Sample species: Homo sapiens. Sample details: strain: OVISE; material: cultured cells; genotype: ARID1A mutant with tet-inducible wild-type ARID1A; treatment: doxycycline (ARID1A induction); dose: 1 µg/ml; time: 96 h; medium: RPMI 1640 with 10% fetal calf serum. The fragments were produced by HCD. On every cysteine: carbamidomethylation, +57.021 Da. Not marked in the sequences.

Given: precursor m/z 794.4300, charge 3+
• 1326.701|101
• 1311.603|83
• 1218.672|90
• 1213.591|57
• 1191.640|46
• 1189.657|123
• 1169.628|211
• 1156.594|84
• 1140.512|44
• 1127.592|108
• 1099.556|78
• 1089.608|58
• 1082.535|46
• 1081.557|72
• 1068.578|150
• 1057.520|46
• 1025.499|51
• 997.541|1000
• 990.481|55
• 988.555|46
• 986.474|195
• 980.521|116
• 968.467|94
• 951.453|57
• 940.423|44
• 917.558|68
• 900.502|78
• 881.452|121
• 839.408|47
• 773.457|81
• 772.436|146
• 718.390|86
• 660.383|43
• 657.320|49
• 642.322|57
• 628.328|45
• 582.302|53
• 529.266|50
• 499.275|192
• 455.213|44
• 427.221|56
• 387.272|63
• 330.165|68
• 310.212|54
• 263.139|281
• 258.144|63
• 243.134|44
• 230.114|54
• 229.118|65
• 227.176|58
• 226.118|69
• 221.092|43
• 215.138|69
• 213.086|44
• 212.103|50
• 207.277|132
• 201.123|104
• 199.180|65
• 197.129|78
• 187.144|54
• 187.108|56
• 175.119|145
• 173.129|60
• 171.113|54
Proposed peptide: QTEIGQTLDLLTAPQGNVDLVR, 0.99
Modified residues: none
Calculated monoisotopic mass: 2380.2598 Da
Precursor mass error: +3.5 ppm
Explained intensity: 58%
Source protein: Farnesyl pyrophosphate synthase (FDPS, P14324)
Protein positions: 232-253
Protein's organism: Homo sapiens
Stretches of unproven order: Q1-T2, E3-G5, T7-D9, P14-Q15, G16-D19, L20-V21
Peaks accounted for:
- 171.11: internal IG
- 175.12: y1
- 187.14: internal TL-CO
- 197.13: internal TL-H2O
- 199.18: internal LL-CO
- 201.12: internal LD-CO
- 212.10: b2-H2O
- 213.09: b2-NH3
- 215.14: internal TL
- 226.12: internal PQ
- 227.18: internal LL
- 229.12: internal LD
- 230.11: b2
- 243.13: internal EI
- 330.17: internal TLD
- 387.27: y3
- 455.21: b4-NH3
- 499.28: y9²⁺
- 529.27: b5
- 657.32: b6
- 772.44: y7
- 968.47: b9-H2O
- 980.52: y9-NH3
- 986.47: b9
- 997.54: y9
- 1068.58: y10
- 1081.56: b10-H2O
- 1082.54: b10-NH3
- 1099.56: b10
- 1169.63: y11